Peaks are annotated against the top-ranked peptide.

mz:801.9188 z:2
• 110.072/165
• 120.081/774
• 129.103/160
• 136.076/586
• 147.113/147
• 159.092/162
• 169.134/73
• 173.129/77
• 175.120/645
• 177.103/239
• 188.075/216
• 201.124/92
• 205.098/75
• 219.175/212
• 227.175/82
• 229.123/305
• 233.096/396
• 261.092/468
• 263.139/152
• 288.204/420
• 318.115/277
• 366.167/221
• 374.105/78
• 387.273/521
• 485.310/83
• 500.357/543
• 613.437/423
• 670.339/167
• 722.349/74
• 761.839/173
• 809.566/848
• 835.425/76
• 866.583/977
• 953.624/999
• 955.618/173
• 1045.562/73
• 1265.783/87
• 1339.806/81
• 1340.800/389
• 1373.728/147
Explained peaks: y1 at 175.120 | y2 at 288.204 | y3 at 387.273 | y4 at 500.357 | y5 at 613.437 | y7 at 809.566 | y8 at 866.583 | y9 at 953.624 | internal-LL at 227.175
Best candidate: RM[+15.9949]EGC[+57.0215]SGPVLLVLR
How sure: highly likely
Elemental formula: C67H119N21O20S2
Calculated mass: 1601.8382 Da
Error: -9.4 ppm
Bonds covered: 8 of 13
Protein: TLD domain-containing protein 2 (TLDC2, A0PJX2)
Protein positions: 96-109
Stretches of unproven order: R1-C5, P8-V9

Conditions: Sample from Homo sapiens. The sample was digested using trypsin. Frag. method: HCD.